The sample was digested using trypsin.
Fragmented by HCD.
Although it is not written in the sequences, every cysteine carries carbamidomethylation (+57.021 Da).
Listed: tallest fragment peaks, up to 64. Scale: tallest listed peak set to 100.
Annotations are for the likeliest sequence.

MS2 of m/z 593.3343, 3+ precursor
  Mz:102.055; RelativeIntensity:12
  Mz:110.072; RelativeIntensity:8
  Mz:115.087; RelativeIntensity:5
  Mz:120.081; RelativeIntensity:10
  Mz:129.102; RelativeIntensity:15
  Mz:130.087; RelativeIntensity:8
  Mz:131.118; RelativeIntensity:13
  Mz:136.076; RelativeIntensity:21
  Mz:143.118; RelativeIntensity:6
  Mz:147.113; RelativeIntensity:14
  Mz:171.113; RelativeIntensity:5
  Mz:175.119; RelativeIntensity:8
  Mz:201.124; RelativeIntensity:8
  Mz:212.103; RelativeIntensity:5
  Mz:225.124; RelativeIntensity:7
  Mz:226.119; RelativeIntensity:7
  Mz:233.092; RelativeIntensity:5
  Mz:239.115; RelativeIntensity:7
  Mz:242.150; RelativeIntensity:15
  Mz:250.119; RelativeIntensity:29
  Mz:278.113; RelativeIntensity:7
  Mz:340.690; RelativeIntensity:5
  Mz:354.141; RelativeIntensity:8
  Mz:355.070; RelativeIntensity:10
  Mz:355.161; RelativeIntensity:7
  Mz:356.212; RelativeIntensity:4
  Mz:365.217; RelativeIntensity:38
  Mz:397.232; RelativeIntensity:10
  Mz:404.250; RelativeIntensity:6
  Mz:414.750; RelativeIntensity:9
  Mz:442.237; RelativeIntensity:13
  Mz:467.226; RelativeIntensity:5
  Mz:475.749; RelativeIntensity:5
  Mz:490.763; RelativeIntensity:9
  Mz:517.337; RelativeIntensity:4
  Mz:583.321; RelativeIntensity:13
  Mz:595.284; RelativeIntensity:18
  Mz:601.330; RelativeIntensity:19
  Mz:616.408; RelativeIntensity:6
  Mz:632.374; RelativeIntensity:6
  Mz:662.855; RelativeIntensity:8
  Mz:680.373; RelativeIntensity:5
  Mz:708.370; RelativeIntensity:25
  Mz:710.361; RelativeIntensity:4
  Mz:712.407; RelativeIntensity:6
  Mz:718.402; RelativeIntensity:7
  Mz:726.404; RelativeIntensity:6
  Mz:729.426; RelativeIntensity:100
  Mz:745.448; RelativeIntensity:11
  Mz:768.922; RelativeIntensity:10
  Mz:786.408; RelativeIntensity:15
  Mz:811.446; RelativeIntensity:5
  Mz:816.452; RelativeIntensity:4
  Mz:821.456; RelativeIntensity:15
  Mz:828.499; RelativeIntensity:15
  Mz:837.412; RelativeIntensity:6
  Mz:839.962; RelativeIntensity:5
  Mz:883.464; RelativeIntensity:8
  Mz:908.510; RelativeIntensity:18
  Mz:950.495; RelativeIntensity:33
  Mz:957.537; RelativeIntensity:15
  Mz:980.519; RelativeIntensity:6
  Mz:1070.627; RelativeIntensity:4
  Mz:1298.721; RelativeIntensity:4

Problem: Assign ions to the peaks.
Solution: 147.113 y1 +K; 632.374 y5; 729.426 y6 +P; 365.217 y6²⁺; 828.499 y7 +V; 414.750 y7²⁺; 957.537 y8 +E; 1070.627 y9 +I; 1298.721 y11 +DI; 718.402 y12²⁺ +H; 768.922 y13²⁺ +T; 242.150 b2 +LQ; 595.284 b5 +THD; 708.370 b6 +I; 821.456 b7 +I; 950.495 b8 +E; 475.749 b8²⁺; 816.452 b14²⁺; 129.102 y1-H2O; 130.087 y1-NH3; 712.407 y6-NH3; 356.212 y6-H2O²⁺; 225.124 b2-NH3; 680.373 a6; 239.115 internal TH; 354.141 internal THD; 467.226 internal THDI; 583.321 internal PTRLD; 102.055 imm E; 110.072 imm H

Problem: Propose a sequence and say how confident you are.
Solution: LQTHDIIEVPTRLDK (almost certain)